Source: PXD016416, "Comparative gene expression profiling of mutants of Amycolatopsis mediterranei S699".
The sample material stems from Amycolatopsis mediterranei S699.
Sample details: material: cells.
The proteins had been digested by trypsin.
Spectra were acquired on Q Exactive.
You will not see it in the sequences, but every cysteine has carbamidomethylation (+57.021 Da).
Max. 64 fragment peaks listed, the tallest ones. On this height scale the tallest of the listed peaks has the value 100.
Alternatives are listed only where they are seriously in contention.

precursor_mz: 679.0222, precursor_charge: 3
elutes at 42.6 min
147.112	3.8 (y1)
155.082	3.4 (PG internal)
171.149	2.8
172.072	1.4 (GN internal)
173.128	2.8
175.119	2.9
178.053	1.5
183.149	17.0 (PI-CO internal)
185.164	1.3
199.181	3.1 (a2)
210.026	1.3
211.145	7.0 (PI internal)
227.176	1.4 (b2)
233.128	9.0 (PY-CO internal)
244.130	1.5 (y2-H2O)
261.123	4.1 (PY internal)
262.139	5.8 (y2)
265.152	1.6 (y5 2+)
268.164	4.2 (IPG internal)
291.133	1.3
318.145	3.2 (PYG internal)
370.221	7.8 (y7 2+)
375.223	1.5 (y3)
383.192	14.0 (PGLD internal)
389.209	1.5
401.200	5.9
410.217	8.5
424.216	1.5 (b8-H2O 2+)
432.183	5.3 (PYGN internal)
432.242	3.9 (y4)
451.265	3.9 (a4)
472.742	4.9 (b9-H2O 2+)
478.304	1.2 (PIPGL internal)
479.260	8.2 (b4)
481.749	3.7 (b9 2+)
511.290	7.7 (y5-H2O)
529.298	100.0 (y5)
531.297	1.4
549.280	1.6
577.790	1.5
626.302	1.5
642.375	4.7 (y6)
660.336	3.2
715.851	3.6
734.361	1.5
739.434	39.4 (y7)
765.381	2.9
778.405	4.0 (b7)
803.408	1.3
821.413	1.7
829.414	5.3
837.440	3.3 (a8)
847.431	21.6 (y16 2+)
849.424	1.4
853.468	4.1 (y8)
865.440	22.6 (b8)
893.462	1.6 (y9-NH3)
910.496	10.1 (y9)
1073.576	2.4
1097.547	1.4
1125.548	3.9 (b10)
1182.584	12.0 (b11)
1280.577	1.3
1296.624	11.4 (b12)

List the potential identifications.
LLDHPTTSPYGNPIPGLDK, very high

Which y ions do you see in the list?
y1, y2, y3, y4, y5, y6, y7, y8, y9 and y16.

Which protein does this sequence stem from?
Mn-dependent transcriptional regulator (RAM_12290, A0A9R0U7T5), residues 128 to 146.

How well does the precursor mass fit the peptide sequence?
Using the theoretical m/z of 679.0213, one obtains an error of +1.3 ppm.

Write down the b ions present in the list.
b2, b4, b7, b8, b9, b10, b11 and b12.